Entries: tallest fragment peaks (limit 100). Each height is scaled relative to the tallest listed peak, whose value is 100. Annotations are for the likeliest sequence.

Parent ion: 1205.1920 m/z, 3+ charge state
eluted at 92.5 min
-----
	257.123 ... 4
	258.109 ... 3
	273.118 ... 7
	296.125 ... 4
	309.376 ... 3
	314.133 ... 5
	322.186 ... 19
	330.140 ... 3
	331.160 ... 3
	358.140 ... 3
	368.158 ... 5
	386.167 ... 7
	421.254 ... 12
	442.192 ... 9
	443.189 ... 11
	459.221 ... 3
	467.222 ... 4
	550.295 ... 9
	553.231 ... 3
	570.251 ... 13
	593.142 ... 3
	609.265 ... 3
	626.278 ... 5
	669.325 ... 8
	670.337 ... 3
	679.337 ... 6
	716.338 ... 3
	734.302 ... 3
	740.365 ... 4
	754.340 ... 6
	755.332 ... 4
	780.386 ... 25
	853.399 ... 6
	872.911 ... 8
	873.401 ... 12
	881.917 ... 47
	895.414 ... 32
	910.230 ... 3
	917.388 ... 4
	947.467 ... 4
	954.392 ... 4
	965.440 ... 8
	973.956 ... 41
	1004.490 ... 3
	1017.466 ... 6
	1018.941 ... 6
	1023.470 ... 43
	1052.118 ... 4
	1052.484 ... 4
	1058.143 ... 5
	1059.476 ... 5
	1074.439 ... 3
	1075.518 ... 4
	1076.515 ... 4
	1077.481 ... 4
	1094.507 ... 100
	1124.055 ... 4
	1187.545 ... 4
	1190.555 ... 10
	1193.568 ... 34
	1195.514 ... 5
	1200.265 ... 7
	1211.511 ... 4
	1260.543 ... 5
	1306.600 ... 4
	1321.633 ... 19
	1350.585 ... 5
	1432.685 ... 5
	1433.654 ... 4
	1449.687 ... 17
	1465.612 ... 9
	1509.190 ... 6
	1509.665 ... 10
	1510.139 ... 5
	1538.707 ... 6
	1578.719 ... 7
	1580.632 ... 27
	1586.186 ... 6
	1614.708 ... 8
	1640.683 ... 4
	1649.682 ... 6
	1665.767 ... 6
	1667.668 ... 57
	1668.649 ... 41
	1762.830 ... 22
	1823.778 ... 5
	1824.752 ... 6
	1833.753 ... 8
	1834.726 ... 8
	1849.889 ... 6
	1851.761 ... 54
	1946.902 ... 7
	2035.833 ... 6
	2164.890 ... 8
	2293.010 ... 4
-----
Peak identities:
1094.507 y9
1667.668 b16
1851.761 b18
881.917 y15++
1023.470 y8
973.956 y17++
1193.568 y10
895.414 y7
1580.632 b15
780.386 y6
1762.830 y15
322.186 y2
1321.633 y11
1449.687 y12
570.251 internal PSEQQ
421.254 y3
873.401 y15-NH3++
443.189 b5
1190.555 b12
442.192 internal PSEQ
550.295 y4
1465.612 b14
1833.753 b18-H2O
965.440 y17-NH3++
1614.708 y29++
872.911 y15-H2O++
1834.726 b18-NH3
2164.890 b21
1578.719 y13
386.167 b4
273.118 internal SGQ
1946.902 y17
1586.186 y28++
2035.833 b20
1017.466 y18++
1649.682 b16-H2O
1665.767 y14
679.337 y5
1260.543 b24++
368.158 b4-H2O
314.133 internal PSE
1432.685 y12-NH3
1350.585 b13
626.278 internal PSPSEQ
1076.515 y9-H2O
1077.481 y9-NH3
296.125 internal PSE-H2O
1075.518 b11
947.467 b10
257.123 internal QQ
917.388 b18-H2O++
716.338 y12-H2O++
1074.439 b21-NH3++
330.140 internal SGQG
258.109 b3
Proposed sequence: (+42.01)-ASGQGPGPPRQDC(+57.02)DDSPSPSEQQVAQDTEEVFR
Probability: 99%
Formula: C147H225N45O60S | Monoisotopic mass: 3612.5659 Da | Precursor mass error: -3.2 ppm | Share of listed intensity explained: 79% | Bond coverage: 24 of 32 | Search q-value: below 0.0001 | Source protein: Bcl-2 homologous antagonist/killer (Bak1, A1E3K4) | Location: 2-34 | Protein's organism: Cricetulus griseus | Order not shown by the fragments: A1-G3, P6-R10, P17-S18, F32-R33

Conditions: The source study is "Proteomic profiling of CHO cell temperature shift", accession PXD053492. The origin of the sample is Cricetulus griseus. Digestion: trypsin. These are HCD spectra acquired on Orbitrap Eclipse.